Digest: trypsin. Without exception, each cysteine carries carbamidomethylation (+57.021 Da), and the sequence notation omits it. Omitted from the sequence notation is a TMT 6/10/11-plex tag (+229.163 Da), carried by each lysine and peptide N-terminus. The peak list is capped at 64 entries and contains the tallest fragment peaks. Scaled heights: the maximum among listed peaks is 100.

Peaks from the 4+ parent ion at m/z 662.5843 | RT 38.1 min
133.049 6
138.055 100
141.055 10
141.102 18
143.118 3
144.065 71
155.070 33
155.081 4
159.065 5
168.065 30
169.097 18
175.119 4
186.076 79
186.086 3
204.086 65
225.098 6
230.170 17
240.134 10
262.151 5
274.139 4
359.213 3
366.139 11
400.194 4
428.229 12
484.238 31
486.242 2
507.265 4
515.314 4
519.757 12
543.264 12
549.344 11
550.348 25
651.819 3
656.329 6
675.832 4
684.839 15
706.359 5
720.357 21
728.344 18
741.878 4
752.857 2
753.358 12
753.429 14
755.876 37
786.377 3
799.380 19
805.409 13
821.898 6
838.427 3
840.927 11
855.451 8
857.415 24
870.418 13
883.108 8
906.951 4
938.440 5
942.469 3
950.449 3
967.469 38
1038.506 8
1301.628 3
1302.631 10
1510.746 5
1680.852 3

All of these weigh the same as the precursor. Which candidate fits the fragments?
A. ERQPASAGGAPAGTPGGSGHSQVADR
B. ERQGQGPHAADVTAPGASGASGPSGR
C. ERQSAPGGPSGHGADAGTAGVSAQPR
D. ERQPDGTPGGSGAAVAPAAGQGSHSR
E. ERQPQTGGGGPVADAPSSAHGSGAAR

D - ERQPDGTPGGSGAAVAPAAGQGSHSR.

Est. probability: 99%
Labelled peaks: 175.119 (y1), 230.170 (cleaved tag), 240.134 (int APA), 262.151 (y2), 359.213 (b1), 400.194 (y8++), 428.229 (b5++), 484.238 (y10++), 486.242 (y4), 507.265 (b7++), 515.314 (b2), 519.757 (y11++), 543.264 (y5), 656.329 (b11++), 675.832 (b12-H2O++), 684.839 (b12++), 720.357 (b13++), 728.344 (y7), 755.876 (b14++), 799.380 (y8), 805.409 (b15++), 838.427 (b5-NH3), 840.927 (b16++), 855.451 (b5), 870.418 (y9), 883.108 (p+++), 950.449 (y10-NH3), 967.469 (y10), 1038.506 (y11), 1510.746 (b14), 1680.852 (b16)